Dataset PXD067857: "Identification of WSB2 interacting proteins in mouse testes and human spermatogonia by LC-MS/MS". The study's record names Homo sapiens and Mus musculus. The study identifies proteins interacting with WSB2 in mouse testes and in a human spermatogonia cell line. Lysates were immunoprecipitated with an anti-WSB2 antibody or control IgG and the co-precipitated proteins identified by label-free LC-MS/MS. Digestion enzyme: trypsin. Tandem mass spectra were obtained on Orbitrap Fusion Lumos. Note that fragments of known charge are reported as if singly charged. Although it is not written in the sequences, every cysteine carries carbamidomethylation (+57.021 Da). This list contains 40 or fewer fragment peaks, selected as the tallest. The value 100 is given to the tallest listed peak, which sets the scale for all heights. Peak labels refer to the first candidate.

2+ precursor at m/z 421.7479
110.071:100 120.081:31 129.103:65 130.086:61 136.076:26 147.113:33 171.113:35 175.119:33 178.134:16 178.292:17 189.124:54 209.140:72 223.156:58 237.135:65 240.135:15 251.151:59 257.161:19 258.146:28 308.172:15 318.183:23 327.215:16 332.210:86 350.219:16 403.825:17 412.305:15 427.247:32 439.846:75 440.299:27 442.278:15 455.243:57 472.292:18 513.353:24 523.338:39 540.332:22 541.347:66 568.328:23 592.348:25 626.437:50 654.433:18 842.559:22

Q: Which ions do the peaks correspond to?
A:
* 147.113 = y1 +K
* 592.348 = y5
* 251.151 = b2 +HL
* 308.172 = b3 +G
* 455.243 = b4 +F
* 568.328 = b5 +L
* 129.103 = y1-H2O
* 130.086 = y1-NH3
* 257.161 = y2-H2O
* 258.146 = y2-NH3
* 223.156 = a2
* 427.247 = a4
* 540.332 = a5
* 318.183 = LGF internal
* 110.071 = imm H
* 120.081 = imm F

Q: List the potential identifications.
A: HLGFLQK
Confidence: 0.98

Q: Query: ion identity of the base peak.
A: m/z 110.071, ion imm H, the immonium ion of histidine.